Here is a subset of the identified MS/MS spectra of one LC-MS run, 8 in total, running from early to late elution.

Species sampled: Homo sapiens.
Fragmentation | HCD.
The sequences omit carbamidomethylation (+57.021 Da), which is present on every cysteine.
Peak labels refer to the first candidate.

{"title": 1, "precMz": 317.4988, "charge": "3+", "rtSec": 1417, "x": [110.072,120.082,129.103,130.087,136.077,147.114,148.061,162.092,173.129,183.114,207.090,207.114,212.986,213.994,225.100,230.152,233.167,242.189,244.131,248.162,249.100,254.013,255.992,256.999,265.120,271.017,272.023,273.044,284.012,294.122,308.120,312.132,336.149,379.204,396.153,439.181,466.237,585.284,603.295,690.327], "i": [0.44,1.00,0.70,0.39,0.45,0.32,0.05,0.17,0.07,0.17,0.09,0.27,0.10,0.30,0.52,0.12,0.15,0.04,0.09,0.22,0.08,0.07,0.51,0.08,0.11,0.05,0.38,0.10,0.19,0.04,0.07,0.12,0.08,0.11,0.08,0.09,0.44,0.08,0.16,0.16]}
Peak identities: 147.114 y(1) +K; 248.162 y(2) +T; 379.204 y(3) +M; 466.237 y(4) +S; 603.295 y(5) +H; 690.327 y(6) +S; 129.103 y(1)-H2O; 130.087 y(1)-NH3; 230.152 y(2)-H2O; 585.284 y(5)-H2O; 233.167 a(2); 207.090 int. SH-H2O; 225.100 int. SH; 294.122 int. SHS-H2O; 312.132 int. SHS; 110.072 imm H; 120.082 imm F
Peptide matches:
1. IFSHSMTK (99%)
Theoretical neutral mass: 949.4691 Da | Protein's organism: Homo sapiens | Precursor neutral mass: 949.475 Da | Order taken from the database: I1-F2

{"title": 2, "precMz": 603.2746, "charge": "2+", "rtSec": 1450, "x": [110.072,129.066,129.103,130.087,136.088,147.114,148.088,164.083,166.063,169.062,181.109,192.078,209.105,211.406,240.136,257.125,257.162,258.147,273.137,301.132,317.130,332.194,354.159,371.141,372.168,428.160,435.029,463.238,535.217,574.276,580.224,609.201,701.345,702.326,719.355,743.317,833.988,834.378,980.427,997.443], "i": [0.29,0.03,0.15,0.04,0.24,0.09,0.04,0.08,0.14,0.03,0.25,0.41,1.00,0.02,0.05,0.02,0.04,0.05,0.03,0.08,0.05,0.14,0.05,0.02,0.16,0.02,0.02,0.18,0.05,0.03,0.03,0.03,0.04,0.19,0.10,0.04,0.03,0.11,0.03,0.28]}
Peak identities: 147.114 y(1) +K; 332.194 y(3) +GQ; 463.238 y(4) +M; 719.355 y(6) +QQ; 834.378 y(7) +D; 997.443 y(8) +Y; 209.105 b(2) +AH; 372.168 b(3) +Y; 743.317 b(6) +DQQ; 129.103 y(1)-H2O; 130.087 y(1)-NH3; 257.162 y(2)-H2O; 258.147 y(2)-NH3; 574.276 y(5)-NH3; 702.326 y(6)-NH3; 980.427 y(8)-NH3; 354.159 b(3)-H2O; 181.109 a(2); 257.125 int. QQ; 273.137 int. HY-CO; 301.132 int. HY; 317.130 int. QMG; 535.217 int. YDQQ; 110.072 imm H
Peptide matches:
1. AHYDQQMGQK (99%)
Theoretical neutral mass: 1204.5295 Da | Precursor neutral mass: 1204.535 Da | Order taken from the database: A1-H2, G8-Q9

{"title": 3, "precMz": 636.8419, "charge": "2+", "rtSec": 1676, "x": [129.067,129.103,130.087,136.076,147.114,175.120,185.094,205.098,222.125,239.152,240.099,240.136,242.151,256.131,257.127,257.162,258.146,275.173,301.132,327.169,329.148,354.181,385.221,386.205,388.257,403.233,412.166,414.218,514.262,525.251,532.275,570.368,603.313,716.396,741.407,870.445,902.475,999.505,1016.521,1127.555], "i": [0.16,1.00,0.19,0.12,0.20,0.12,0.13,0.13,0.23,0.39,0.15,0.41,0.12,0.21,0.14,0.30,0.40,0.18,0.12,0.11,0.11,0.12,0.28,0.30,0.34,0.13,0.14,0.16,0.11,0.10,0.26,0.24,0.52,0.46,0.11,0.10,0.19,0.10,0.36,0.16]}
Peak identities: 147.114 y(1) +K; 275.173 y(2) +Q; 403.233 y(3) +Q; 532.275 y(4) +E; 603.313 y(5) +A; 716.396 y(6) +L; 902.475 y(7) +W; 1016.521 y(8) +N; 257.162 b(2) +KQ; 741.407 b(6); 870.445 b(7) +E; 129.103 y(1)-H2O; 130.087 y(1)-NH3; 258.146 y(2)-NH3; 385.221 y(3)-H2O; 386.205 y(3)-NH3; 514.262 y(4)-H2O; 1127.555 y(9)-NH3; 239.152 b(2)-H2O; 240.136 b(2)-NH3; 354.181 b(3)-NH3; 257.127 int. QQ; 301.132 int. NW; 329.148 int. AEQ; 414.218 int. NWL
Peptide matches:
1. KQNWLAEQQK (99%)
Theoretical neutral mass: 1271.6622 Da | Protein's organism: Homo sapiens | Precursor neutral mass: 1271.669 Da | Order taken from the database: K1-Q2

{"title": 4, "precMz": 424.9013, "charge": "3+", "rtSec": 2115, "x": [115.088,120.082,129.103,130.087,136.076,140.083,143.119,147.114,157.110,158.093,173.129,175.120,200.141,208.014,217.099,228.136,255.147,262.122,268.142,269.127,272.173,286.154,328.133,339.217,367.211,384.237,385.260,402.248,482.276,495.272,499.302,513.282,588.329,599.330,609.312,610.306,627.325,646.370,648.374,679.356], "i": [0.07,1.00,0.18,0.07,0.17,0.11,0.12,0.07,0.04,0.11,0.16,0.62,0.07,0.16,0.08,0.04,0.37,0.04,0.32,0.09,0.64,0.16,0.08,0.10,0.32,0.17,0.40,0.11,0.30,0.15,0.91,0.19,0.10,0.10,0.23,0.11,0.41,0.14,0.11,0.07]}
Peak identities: 175.120 y(1) +R; 272.173 y(2) +P; 385.260 y(3) +L; 499.302 y(4) +N; 646.370 y(5) +F; 286.154 b(2) +Q(deam)R; 513.282 b(4) +VQ; 627.325 b(5) +N; 157.110 y(1)-H2O; 158.093 y(1)-NH3; 255.147 y(2)-NH3; 482.276 y(4)-NH3; 268.142 b(2)-H2O; 269.127 b(2)-NH3; 367.211 b(3)-H2O; 495.272 b(4)-H2O; 609.312 b(5)-H2O; 599.330 a(5); 200.141 int. VQ-CO; 228.136 int. VQ; 262.122 int. NF; 384.237 int. RVQ; 120.082 imm F
Peptide matches:
1. Q(deam)RVQNFNLPR (98%)
Theoretical neutral mass: 1271.6735 Da | Protein's organism: Homo sapiens | Precursor neutral mass: 1271.682 Da | Order taken from the database: Q1-R2, V3-Q4

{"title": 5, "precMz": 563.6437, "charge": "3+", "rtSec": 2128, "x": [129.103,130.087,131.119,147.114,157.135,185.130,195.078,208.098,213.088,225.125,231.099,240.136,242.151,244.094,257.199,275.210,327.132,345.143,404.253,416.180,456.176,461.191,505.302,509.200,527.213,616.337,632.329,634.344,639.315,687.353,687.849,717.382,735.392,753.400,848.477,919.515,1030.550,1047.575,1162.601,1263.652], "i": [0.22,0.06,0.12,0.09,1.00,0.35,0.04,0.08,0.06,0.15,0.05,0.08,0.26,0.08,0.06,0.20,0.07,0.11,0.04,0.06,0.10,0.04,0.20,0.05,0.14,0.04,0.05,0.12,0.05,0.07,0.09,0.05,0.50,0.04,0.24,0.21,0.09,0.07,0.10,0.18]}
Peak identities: 147.114 y(1) +K; 275.210 y(2) +K; 404.253 y(3) +E; 505.302 y(4) +T; 634.344 y(5) +E; 735.392 y(6) +T; 848.477 y(7) +L; 919.515 y(8) +A; 1047.575 y(9) +Q; 1162.601 y(10) +D; 1263.652 y(11) +T; 632.329 y(11)++; 185.130 b(2) +AI; 129.103 y(1)-H2O; 130.087 y(1)-NH3; 257.199 y(2)-H2O; 616.337 y(5)-H2O; 717.382 y(6)-H2O; 1030.550 y(9)-NH3; 687.353 y(12)-H2O++; 687.849 y(12)-NH3++; 157.135 a(2); 213.088 int. TE-H2O; 231.099 int. TE; 242.151 int. LQ; 244.094 int. DQ; 327.132 int. QTD-H2O; 345.143 int. QTD; 416.180 int. TDQA; 461.191 int. TETE
Peptide matches:
1. AILQTDQALTETEKK (99%)
Theoretical neutral mass: 1687.8992 Da | Protein's organism: Homo sapiens | Precursor neutral mass: 1687.909 Da | Order taken from the database: A1-I2, L3-Q4

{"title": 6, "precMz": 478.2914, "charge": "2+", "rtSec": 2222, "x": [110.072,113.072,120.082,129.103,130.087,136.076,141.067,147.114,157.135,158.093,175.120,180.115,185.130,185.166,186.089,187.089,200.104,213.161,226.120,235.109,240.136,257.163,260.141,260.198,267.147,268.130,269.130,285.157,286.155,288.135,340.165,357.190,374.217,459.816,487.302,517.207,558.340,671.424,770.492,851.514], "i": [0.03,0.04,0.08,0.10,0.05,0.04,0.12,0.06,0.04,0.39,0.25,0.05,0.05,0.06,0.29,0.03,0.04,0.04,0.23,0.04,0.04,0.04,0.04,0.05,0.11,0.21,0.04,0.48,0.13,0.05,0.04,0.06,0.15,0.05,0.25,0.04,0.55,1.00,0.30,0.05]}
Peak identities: 175.120 y(1) +R; 374.217 y(3) +AQ; 487.302 y(4) +L; 558.340 y(5) +A; 671.424 y(6) +L; 770.492 y(7) +V; 186.089 b(2) +NA; 285.157 b(3) +V; 286.155 y(2)-NH3; 357.190 y(3)-NH3; 267.147 b(3)-H2O; 268.130 b(3)-NH3; 158.093 a(2); 257.163 a(3); 157.135 int. LA-CO; 185.130 int. LA; 185.166 int. VL-CO; 200.104 int. AQ; 213.161 int. VL
Peptide matches:
1. NAVLALAQR (99%)
Theoretical neutral mass: 954.5611 Da | Protein's organism: Homo sapiens | Precursor neutral mass: 954.568 Da | Order taken from the database: N1-A2, A7-Q8

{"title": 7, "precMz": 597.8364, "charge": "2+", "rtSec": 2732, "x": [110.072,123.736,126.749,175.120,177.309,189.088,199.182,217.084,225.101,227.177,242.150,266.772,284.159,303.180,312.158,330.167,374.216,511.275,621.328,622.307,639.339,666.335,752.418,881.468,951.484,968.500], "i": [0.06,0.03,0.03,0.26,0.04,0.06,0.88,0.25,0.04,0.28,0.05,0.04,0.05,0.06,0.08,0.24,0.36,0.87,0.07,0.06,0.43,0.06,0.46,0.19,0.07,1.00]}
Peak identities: 175.120 y(1) +R; 303.180 y(2) +Q; 374.216 y(3) +A; 511.275 y(4) +H; 639.339 y(5) +Q; 752.418 y(6) +L; 881.468 y(7) +E; 968.500 y(8) +S; 227.177 b(2) +LL; 622.307 y(5)-NH3; 951.484 y(8)-NH3; 199.182 a(2); 189.088 int. SE-CO; 217.084 int. SE; 242.150 int. LQ; 312.158 int. LSE-H2O; 330.167 int. LSE; 110.072 imm H
Peptide matches:
1. LLSELQHAQR (99%)
Theoretical neutral mass: 1193.6517 Da | Protein's organism: Homo sapiens | Precursor neutral mass: 1193.658 Da | Order taken from the database: none

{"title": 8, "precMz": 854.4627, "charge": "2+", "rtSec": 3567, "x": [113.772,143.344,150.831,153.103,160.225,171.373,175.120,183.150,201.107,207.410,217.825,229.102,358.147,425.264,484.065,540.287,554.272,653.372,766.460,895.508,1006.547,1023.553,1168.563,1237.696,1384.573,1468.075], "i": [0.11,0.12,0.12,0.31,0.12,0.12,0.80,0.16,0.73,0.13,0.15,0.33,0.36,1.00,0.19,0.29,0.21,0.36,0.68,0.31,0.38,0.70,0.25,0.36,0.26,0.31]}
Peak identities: 175.120 y(1) +R; 425.264 y(3) +LH; 540.287 y(4) +D; 653.372 y(5) +L; 766.460 y(6) +L; 895.508 y(7) +E; 1023.553 y(8) +Q; 1237.696 y(10) +TL; 1006.547 y(8)-NH3; 554.272 b(5)-H2O; 183.150 a(2); 201.107 int. PM-CO; 229.102 int. PM; 358.147 int. PME
Peptide matches:
1. LPMETLQELLDLHR (99%)
Theoretical neutral mass: 1706.9025 Da | Protein's organism: Homo sapiens | Precursor neutral mass: 1706.911 Da | Order taken from the database: L1-E4, T5-L6, L12-H13